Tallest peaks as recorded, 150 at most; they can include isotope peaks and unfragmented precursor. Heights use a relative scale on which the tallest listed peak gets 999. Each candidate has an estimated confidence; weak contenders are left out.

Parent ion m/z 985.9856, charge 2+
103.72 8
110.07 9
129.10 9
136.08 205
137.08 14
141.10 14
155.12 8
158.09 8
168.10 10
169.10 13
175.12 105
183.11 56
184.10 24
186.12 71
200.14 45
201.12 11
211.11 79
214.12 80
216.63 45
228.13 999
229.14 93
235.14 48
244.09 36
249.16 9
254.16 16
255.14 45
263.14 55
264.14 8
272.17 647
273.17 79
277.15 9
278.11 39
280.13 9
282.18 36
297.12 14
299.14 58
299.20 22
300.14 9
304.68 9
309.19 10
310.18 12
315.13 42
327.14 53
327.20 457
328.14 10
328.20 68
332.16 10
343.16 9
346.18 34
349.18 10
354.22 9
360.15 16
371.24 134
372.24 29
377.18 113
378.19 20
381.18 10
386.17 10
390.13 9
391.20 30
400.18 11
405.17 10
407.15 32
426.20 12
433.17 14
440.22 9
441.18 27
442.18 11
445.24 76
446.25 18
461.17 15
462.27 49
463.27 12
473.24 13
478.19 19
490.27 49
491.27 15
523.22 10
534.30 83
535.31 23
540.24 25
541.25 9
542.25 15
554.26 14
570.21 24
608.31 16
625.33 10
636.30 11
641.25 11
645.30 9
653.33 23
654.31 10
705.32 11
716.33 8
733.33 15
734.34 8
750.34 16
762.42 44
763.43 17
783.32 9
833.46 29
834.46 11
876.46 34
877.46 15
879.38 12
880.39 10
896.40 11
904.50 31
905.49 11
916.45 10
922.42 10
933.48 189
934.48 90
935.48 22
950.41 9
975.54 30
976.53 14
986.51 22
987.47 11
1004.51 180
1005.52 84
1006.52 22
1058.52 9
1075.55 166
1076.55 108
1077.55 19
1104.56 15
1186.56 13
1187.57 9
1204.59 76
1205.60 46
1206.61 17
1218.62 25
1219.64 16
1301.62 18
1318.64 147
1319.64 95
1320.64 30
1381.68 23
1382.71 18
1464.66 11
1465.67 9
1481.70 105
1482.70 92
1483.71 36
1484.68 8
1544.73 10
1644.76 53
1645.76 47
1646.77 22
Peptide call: INVYYNEAAGNK(+100.02)YVPR (confidence 99%)
Formula: C89H131N23O28; Calculated mass: 1969.9534 Da; Precursor mass error: +1.7 ppm; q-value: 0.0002; From protein: Tubulin beta-2A chain (Tubb2a, Q7TMM9); Measured neutral mass: 1969.957 Da; Residues the ladder does not order: I1-N2
Fragment matches: 228.13 -> b(2), 272.17 -> y(2), 327.20 -> b(3), 136.08 -> Imm-Y, 933.48 -> y(7), 1004.51 -> y(8), 1075.55 -> y(9), 1318.64 -> y(11), 371.24 -> y(3), 377.18 -> internal NVY, 1076.55 -> y(9) isotope, 1481.70 -> y(12), 175.12 -> y(1), 1319.64 -> y(11) isotope, 229.14 -> b(2) isotope, 1482.70 -> y(12) isotope, 934.48 -> y(7) isotope, 1005.52 -> y(8) isotope, 534.30 -> y(4), 214.12 -> internal NV, 211.11 -> b(2)-NH3, 273.17 -> y(2) isotope, 1204.59 -> y(10), 186.12 -> internal NV-CO, 328.20 -> b(3) isotope, 263.14 -> internal VY, 1644.76 -> y(13), 462.27 -> a(4), 490.27 -> b(4), 235.14 -> internal VY-CO, 1645.76 -> y(13) isotope, 1205.60 -> y(10) isotope, 200.14 -> a(2), 255.14 -> y(2)-NH3, 762.42 -> y(5), 315.13 -> internal NEA, 278.11 -> internal YN, 244.09 -> internal NE, 1483.71 -> y(12) 2nd isotope, 876.46 -> y(6), 407.15 -> internal YNE, 1320.64 -> y(11) 2nd isotope, 372.24 -> y(3) isotope, 441.18 -> internal YYN, 540.24 -> internal NVYY, 535.31 -> y(4) isotope, 653.33 -> b(5), 299.20 -> a(3), 935.48 -> y(7) 2nd isotope, 1006.52 -> y(8) 2nd isotope, 1646.77 -> y(13) 2nd isotope, 378.19 -> internal NVY isotope, 478.19 -> internal YNEA, 1077.55 -> y(9) 2nd isotope, 1301.62 -> y(11)-NH3, 1206.61 -> y(10) 2nd isotope, 750.34 -> b(6)-NH3, 254.16 -> y(2)-H2O, 491.27 -> b(4) isotope, 137.08 -> Imm-Y isotope, 297.12 -> internal NEA-H2O, 473.24 -> b(4)-NH3, 426.20 -> internal VYY, 310.18 -> b(3)-NH3, 463.27 -> a(4) isotope, 879.38 -> b(7)-NH3, 442.18 -> internal YYN isotope, 636.30 -> b(5)-NH3, 400.18 -> internal GNK(+100.02), 386.17 -> internal NEAA, 880.39 -> b(7)-NH3 isotope, 309.19 -> b(3)-H2O, 916.45 -> y(7)-NH3, 541.25 -> internal NVYY isotope, 343.16 -> internal NK(+100.02), 354.22 -> y(3)-NH3, 1058.52 -> y(9)-NH3, 264.14 -> internal VY isotope, 158.09 -> y(1)-NH3

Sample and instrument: Species: Mus musculus. Brain tissue lysed in urea buffer with nicotinamide and trichostatin A, trypsin-digested, succinyllysine peptides enriched with antibody beads, C18 ZipTip desalting; EASY-nLC 1200 reverse-phase gradient, Q Exactive HF(-X) data-dependent HCD, label-free quantification. Sample details: strain: C57BL/6; material: brain tissue; treatment: sham (saline injection); time: 3 days after surgery; extract: succinyllysine-enriched peptides. The proteins had been digested by trypsin. Tandem mass spectra were obtained on Q Exactive HF by means of HCD fragmentation.